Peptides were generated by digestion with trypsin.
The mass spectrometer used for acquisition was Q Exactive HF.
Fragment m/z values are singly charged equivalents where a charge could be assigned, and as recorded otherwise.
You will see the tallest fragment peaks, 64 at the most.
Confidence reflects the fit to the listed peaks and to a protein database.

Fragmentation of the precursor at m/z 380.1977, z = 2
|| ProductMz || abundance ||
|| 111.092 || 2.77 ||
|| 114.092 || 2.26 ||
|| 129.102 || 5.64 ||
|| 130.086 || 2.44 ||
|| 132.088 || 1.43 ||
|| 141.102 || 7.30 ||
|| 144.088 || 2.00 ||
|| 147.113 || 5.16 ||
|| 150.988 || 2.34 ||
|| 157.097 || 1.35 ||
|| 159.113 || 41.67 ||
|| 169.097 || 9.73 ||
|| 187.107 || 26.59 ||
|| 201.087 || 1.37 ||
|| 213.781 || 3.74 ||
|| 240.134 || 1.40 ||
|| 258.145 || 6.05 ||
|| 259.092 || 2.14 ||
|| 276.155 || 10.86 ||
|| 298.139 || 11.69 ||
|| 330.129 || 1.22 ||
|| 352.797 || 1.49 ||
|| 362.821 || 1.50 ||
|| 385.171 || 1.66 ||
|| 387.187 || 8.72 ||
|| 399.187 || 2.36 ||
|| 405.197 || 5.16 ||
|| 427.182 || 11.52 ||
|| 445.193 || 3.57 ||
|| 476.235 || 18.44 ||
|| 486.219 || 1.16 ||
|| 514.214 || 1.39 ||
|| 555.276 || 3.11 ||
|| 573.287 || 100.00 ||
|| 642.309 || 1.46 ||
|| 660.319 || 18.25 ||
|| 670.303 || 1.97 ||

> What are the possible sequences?
VSPAEEK - 99%

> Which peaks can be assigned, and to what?
129.102 → y1-H2O+
130.086 → y1-NH3+
147.113 → y1+
159.113 → a2+
169.097 → b2-H2O+
187.107 → b2+
201.087 → AE internal
258.145 → y2-H2O+
259.092 → EE internal
276.155 → y2+
298.139 → PAE internal
330.129 → AEE internal
385.171 → SPAE internal
387.187 → y3-H2O+
405.197 → y3+
427.182 → PAEE internal
476.235 → y4+
555.276 → y5-H2O+
573.287 → y5+
642.309 → y6-H2O+
660.319 → y6+

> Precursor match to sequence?
Calc. m/z 380.1978, error -0.2 ppm.

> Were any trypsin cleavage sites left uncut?
Zero.

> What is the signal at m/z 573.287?
The ion y5+ gives the peak at m/z 573.287; it corresponds to the last 5 residues (PAEEK), charge 1+.

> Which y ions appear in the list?
y1, y2, y3, y4, y5 and y6.